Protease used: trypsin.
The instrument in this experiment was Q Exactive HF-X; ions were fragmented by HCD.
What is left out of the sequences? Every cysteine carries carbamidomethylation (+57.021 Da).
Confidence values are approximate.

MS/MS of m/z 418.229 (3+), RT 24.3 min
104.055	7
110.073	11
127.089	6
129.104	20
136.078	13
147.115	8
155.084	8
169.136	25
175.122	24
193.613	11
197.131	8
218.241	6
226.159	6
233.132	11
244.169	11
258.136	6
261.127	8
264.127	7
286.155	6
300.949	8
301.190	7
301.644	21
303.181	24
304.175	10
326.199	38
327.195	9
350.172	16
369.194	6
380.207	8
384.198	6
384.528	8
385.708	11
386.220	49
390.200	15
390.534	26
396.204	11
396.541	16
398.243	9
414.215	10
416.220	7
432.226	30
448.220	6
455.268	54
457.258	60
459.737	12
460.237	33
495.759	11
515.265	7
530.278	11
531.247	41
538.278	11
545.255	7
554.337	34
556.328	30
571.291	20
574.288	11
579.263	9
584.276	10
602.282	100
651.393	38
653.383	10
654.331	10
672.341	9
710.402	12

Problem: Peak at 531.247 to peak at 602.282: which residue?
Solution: The interval measures 71.035 and matches alanine (A), residue mass 71.037.

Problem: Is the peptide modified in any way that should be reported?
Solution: Nope.

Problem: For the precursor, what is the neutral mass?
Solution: Result 1251.665 Da; calc: (m/z − 1.00728) × 3.

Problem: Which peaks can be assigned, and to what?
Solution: b6+ at 602.282, y5+ at 455.268, b5+ at 531.247, y7+ at 651.393, y7++ at 326.199, y6+ at 554.337, b6++ at 301.644, y1-H2O+ at 129.104, b7++ at 350.172, a6+ at 574.288, y2+ at 244.169, b6-H2O+ at 584.276, y4+ at 398.243, y1+ at 147.115, b4+ at 416.220, y3+ at 301.190, y2-H2O+ at 226.159

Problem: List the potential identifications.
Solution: KASEDAPVGPGPK, firm, 99%

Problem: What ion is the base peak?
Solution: m/z 602.282 corresponds to b6+, i.e. the first 6 residues (KASEDA), charge 1+.

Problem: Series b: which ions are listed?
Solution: b4, b5, b6 and b7.

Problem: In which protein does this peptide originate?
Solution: Dipeptidase PepV (pepV, A0AAW8RHH1, Carnobacterium divergens), residues 34 to 46 (shared; other genes: 1).

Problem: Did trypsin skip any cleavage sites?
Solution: 1 missed, following K1.